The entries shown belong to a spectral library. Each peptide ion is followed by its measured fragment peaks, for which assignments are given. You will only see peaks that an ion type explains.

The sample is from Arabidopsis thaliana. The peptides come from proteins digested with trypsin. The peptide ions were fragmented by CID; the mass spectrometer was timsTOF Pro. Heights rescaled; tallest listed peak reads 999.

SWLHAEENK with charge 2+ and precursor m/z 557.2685
    246.126=308 = a2
    274.116=314 = b2
    364.174=315 = y6++
    411.719=98 = y7-H2O++
    420.720=224 = y7++
    502.222=105 = y4-NH3
    519.254=358 = y4
    590.287=662 = y5
    595.305=705 = b5
    724.349=437 = b6
    727.332=215 = y6
    840.436=381 = y7
    1026.527=258 = y8
    1113.548=999 = parent
Confidence in the match: firm

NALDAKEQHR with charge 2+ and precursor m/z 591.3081
    299.173=75 = b3
    384.715=145 = y6++
    440.245=181 = y3
    485.245=87 = b5
    489.767=107 = y8-H2O++
    498.774=55 = y8++
    504.265=54 = b9++
    525.773=84 = y9-NH3++
    534.295=116 = y9++
    551.276=103 = y4-H2O
    569.286=158 = y4
    582.307=52 = parent-H2O++
    697.384=625 = y5
    751.391=104 = y6-NH3
    768.424=350 = y6
    866.439=126 = y7-NH3
    883.451=999 = y7
    996.532=273 = y8
Confidence in the match: firm

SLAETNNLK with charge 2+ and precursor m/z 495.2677
    488.284=35 = y4
    589.338=418 = y5
    700.367=210 = y6-H2O
    718.383=323 = y6
    772.394=143 = y7-NH3
    789.422=999 = y7
Confidence in the match: good